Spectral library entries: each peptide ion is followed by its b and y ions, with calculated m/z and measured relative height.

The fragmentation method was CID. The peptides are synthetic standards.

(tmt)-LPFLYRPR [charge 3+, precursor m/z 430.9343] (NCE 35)
175.119=11 "y1"
214.640=1 "y3²⁺"
272.172=30 "y2"
296.172=9 "y4²⁺"
343.254=62 "b1"
352.714=9 "y5²⁺"
426.248=1 "y6²⁺"
440.307=5 "b2"
474.774=90 "y7²⁺"
510.316=29 "b6²⁺"
558.842=27 "b7²⁺"
587.375=100 "b3"
591.336=16 "y4"
700.460=27 "b4"
704.420=4 "y5"
851.489=1 "y6"
863.523=3 "b5"
948.541=2 "y7"

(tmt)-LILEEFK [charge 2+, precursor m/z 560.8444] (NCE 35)
276.637=3 "y4²⁺"
294.181=38 "y2"
343.254=5 "b1"
423.224=9 "y3"
456.338=10 "b2"
569.422=7 "b3"
665.350=2 "y5"
698.465=32 "b4"
778.435=3 "y6"
827.508=100 "b5"
974.576=20 "b6"

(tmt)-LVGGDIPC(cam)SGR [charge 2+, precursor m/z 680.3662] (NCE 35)
319.172=1 "y3"
343.254=24 "b1"
345.174=2 "y6²⁺"
402.687=1 "y7²⁺"
442.323=16 "b2"
479.203=2 "y4"
499.344=4 "b3"
556.366=3 "b4"
576.256=19 "y5"
689.340=100 "y6"
784.477=31 "b6"
804.367=2 "y7"
861.388=4 "y8"
918.410=30 "y9"
1017.478=33 "y10"
1041.560=3 "b8"
1128.592=1 "b9"
1185.614=4 "b10"

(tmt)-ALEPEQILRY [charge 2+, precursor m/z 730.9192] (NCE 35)
301.207=21 "b1"
338.182=2 "y2"
414.291=22 "b2"
451.266=3 "y3"
543.334=86 "b3"
564.350=3 "y4"
640.387=60 "b4"
692.409=30 "y5"
769.429=27 "b5"
821.452=2 "y6"
897.488=30 "b6"
918.504=100 "y7"
1010.572=17 "b7"
1047.547=19 "y8"
1123.656=10 "b8"
1160.631=22 "y9"